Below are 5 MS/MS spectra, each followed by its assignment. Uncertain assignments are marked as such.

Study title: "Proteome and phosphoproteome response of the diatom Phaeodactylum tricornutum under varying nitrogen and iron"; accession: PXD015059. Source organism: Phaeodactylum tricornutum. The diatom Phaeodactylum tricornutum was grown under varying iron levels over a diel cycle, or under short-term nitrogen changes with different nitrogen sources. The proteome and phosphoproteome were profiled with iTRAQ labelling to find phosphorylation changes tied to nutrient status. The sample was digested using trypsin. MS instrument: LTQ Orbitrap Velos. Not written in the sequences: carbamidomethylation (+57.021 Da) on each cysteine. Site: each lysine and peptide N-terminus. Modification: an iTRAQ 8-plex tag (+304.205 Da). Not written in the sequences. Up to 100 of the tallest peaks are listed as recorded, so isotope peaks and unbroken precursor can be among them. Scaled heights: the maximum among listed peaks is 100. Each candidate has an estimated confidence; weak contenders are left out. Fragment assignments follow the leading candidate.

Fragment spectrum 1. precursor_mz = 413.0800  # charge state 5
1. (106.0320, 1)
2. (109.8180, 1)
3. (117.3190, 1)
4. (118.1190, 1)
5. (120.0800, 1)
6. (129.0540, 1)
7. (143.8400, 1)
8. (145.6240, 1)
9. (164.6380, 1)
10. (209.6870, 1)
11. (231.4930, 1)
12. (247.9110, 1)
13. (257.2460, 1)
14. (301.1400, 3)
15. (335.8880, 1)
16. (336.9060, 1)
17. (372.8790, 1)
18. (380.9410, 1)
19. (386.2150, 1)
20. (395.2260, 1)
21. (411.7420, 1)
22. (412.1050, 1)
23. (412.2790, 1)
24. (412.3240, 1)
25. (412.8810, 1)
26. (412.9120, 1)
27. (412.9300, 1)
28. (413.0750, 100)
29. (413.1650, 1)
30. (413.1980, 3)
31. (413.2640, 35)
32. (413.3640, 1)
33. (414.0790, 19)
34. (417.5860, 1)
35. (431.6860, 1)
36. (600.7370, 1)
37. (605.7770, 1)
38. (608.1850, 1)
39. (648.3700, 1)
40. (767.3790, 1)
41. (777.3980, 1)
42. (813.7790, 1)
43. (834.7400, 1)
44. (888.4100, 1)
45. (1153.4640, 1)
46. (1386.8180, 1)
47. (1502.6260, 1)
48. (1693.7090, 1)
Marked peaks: none made
Best candidate: none found

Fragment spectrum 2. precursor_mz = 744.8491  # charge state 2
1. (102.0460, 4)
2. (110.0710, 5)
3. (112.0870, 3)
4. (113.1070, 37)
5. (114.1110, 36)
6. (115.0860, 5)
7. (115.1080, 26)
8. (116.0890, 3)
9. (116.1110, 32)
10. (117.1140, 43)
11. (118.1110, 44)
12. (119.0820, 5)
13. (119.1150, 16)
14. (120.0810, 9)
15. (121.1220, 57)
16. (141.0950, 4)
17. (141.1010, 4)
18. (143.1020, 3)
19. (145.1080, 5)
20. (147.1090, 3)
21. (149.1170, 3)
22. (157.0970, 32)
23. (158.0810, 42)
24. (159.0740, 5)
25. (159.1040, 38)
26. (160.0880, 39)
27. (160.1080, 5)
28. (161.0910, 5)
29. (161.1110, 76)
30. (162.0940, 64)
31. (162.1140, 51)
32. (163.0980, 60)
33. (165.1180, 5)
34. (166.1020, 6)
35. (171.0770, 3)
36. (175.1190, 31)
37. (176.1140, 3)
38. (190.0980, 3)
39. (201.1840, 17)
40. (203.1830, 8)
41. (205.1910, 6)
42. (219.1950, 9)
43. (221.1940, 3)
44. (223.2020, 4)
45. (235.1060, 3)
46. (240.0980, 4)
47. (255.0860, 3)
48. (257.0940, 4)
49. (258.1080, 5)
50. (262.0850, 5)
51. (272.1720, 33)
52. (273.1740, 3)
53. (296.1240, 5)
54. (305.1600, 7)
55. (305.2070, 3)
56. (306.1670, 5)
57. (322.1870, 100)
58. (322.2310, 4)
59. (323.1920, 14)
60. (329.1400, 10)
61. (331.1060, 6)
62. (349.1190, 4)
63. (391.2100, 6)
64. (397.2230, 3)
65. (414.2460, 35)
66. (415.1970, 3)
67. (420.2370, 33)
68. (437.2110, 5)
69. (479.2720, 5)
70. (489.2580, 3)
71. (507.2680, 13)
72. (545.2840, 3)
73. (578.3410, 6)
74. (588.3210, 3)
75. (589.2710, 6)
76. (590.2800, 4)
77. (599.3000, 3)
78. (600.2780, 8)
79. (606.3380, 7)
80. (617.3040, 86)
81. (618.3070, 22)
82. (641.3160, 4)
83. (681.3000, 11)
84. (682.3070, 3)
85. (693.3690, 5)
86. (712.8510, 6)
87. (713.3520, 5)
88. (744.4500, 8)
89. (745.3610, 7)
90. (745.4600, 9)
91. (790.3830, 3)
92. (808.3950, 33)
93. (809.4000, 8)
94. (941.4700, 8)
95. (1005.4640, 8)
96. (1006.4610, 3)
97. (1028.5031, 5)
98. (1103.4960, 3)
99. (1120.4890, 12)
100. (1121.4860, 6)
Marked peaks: 175.1190 = y(1) +R | 322.1870 = y(2) +F | 437.2110 = y(3) +D | 681.3000 = y(5) +PM[Oxidation] | 420.2370 = b(1) +D | 507.2680 = b(2) +S | 606.3380 = b(3) +V | 693.3690 = b(4) +S | 808.3950 = b(5) +D | 305.1600 = y(2)-NH3 | 617.3040 = y(5)-CH4SO | 1005.4640 = y(9)-CH4SO | 489.2580 = b(2)-H2O | 588.3210 = b(3)-H2O | 790.3830 = b(5)-H2O | 479.2720 = a(2) | 578.3410 = a(3) | 712.8510 = parent-CH4SO(2+) | 112.0870 = R-NH3 immonium | 113.1070 = reporter | 114.1110 = reporter | 115.1080 = reporter | 116.1110 = reporter | 117.1140 = reporter | 118.1110 = reporter | 119.1150 = reporter | 121.1220 = reporter | 323.1920 = y(2) isotope | 618.3070 = y(5)-CH4SO isotope | 682.3070 = y(5) isotope | 713.3520 = parent-CH4SO(2+) isotope | 809.4000 = b(5) isotope | 1006.4610 = y(9)-CH4SO isotope
Best candidate: DSVSDPM[Oxidation]DFR
Reliability: 0.95

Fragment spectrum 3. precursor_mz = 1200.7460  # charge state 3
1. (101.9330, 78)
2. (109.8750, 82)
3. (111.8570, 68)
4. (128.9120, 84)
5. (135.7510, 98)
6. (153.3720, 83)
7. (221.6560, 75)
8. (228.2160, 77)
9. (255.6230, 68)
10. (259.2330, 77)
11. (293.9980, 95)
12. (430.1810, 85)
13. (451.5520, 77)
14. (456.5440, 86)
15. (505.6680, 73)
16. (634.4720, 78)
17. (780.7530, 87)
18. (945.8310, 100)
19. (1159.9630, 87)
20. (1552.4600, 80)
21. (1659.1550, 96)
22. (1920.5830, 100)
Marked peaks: none made
Best candidate: no peptide assigned

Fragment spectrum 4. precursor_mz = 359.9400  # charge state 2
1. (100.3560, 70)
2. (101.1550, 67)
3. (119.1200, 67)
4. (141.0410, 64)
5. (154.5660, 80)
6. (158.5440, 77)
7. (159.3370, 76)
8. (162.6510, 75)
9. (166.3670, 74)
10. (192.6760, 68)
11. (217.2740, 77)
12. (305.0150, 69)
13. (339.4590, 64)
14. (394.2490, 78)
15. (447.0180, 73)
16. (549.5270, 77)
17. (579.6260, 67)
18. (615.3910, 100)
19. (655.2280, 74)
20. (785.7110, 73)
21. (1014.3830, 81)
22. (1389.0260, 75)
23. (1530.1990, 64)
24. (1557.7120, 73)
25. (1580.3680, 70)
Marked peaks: none made
Best candidate: none found

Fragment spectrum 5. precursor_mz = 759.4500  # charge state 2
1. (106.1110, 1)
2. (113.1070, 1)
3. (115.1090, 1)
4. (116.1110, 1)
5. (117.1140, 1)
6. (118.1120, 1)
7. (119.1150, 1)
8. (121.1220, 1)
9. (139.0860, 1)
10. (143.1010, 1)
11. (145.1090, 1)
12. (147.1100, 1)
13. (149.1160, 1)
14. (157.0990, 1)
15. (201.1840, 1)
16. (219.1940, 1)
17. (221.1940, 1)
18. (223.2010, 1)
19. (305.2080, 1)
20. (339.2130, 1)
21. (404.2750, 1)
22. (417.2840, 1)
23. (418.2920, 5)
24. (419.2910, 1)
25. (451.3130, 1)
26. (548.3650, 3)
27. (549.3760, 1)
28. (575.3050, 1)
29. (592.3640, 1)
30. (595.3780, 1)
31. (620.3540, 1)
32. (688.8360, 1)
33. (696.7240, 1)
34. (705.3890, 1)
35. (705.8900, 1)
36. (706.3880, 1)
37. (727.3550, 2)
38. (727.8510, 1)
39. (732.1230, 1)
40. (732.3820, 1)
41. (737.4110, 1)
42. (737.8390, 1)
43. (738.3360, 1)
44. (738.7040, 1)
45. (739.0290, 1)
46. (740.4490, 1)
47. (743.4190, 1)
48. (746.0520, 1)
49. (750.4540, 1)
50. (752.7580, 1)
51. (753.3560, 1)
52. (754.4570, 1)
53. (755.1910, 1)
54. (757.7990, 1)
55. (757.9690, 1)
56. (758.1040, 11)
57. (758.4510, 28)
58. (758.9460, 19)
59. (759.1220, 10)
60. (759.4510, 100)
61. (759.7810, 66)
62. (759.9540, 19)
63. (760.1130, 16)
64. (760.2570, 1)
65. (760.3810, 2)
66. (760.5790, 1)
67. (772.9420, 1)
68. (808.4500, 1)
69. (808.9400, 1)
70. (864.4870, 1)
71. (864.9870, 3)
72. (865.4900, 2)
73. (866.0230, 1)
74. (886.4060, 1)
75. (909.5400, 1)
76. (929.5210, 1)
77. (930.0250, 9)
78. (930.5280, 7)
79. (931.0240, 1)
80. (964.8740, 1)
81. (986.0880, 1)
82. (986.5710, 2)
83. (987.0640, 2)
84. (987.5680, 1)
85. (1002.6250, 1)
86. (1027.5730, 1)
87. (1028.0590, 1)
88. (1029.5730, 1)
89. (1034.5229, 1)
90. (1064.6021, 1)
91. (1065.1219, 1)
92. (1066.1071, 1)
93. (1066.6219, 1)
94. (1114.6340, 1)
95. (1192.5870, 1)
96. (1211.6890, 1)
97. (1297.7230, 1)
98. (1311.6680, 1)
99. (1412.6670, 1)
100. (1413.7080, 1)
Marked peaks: none made
Best candidate: no reliable match